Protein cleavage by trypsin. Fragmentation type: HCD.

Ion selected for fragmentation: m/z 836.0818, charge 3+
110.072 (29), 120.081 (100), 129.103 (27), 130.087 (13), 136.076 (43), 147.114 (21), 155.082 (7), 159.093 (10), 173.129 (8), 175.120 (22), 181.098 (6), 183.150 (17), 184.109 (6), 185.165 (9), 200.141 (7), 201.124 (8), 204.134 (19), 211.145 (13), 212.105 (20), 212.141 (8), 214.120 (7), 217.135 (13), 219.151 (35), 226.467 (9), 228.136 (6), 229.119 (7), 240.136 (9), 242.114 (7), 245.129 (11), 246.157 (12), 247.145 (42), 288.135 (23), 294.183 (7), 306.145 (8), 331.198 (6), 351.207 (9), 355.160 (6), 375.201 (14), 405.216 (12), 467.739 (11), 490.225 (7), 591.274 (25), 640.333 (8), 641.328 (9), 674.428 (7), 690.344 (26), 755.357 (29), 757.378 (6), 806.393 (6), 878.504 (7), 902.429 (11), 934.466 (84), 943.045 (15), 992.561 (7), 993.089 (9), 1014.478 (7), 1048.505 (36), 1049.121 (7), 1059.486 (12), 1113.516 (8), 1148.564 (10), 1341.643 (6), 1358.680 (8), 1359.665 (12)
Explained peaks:
175.120: y1 +R
246.157: y2 +A
375.201: y3 +E
490.225: y4 +D
591.274: y5 +T
690.344: y6 +V
934.466: y8 +PF
467.739: y8++
1048.505: y9 +N
1358.680: y12 +PNV
247.145: b2 +FV
1148.564: b11
1359.665: b13 +PN
1341.643: b13-H2O
219.151: a2
155.082: internal-PG
173.129: internal-SL-CO
184.109: internal-PN-CO
201.124: internal-SL
212.105: internal-PN
214.120: internal-NV
217.135: internal-FP-CO
229.119: internal-LD
242.114: internal-PGS
245.129: internal-FP
120.081: imm F
ID: FVFPGSLGLDDPNVNPFVTDEAR (99%)
Calculated monoisotopic mass: 2505.2176 Da
Precursor mass error: +2.4 ppm
Matched intensity: 54%
Bonds covered: 11 of 22
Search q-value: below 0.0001
Residues whose order the peaks leave open: F1-V2, F3-D11, P12-N13, P16-F17